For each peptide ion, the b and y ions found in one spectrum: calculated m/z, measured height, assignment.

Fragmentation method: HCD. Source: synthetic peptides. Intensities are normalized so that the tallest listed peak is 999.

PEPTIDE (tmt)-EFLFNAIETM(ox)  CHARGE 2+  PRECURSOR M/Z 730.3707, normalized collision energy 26
166.053|350 y1
267.101|699 y2
359.213|20 b1
396.144|130 y3
506.281|40 b2
509.228|50 y4
580.265|20 y5
619.365|150 b3
766.434|180 b4
880.477|300 b5
951.514|989 b6
1064.598|999 b7
1193.640|929 b8
1294.688|160 b9

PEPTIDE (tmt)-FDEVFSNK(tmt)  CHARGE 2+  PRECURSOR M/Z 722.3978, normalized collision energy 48
376.276|250 y1
377.239|260 b1
490.319|120 y2
492.266|999 b2
577.351|160 y3
621.308|739 b3
720.377|190 b4
724.419|100 y4
823.488|30 y5
867.445|60 b5
952.530|20 y6
954.477|20 b6
1067.557|10 y7
1068.520|20 b7

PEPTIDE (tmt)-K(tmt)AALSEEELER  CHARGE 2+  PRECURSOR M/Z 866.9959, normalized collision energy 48
175.119|999 y1
304.162|130 y2
417.246|250 y3
465.313|240 b5^2+
529.834|320 b6^2+
546.288|200 y4
587.428|390 b1
594.355|180 b7^2+
658.465|270 b2
658.877|60 b8^2+
675.331|160 y5
729.502|200 b3
804.373|40 y6
842.586|90 b4
929.618|40 b5
1058.661|60 b6
1146.564|70 y10

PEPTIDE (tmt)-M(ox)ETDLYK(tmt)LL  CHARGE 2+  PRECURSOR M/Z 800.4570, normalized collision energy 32
377.206|290 b1
506.248|180 b2
602.444|320 y3
678.368|789 b7^2+
722.323|440 b4
734.910|999 b8^2+
765.507|330 y4
835.407|140 b5
878.591|909 y5
993.618|300 y6
998.470|110 b6
1094.666|310 y7
1223.708|290 y8

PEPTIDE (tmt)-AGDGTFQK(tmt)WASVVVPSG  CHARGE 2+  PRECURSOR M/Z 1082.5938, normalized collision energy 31
260.124|150 y3
301.207|20 b1
359.193|30 y4
473.256|130 b3
631.325|10 b5
632.359|50 b8^2+
725.398|50 b9^2+
760.917|120 b10^2+
778.393|10 b6
804.433|250 b11^2+
853.967|480 b12^2+
903.501|999 b13^2+
906.452|10 b7
953.035|839 b14^2+
1045.078|10 b16^2+
1263.710|10 b8

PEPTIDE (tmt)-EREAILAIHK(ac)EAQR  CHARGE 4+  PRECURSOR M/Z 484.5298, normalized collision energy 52
175.119|939 y1
258.161|260 b2^2+
303.178|170 y2
322.682|779 b3^2+
358.200|999 b4^2+
359.213|240 b1
374.215|619 y3
405.714|80 y6^2+
414.742|859 b5^2+
471.285|909 b6^2+
503.257|589 y4
506.803|340 b7^2+
515.314|120 b2
644.357|130 b3
673.363|549 y5
715.394|370 b4
810.422|190 y6
828.478|669 b5
941.562|440 b6
1012.599|240 b7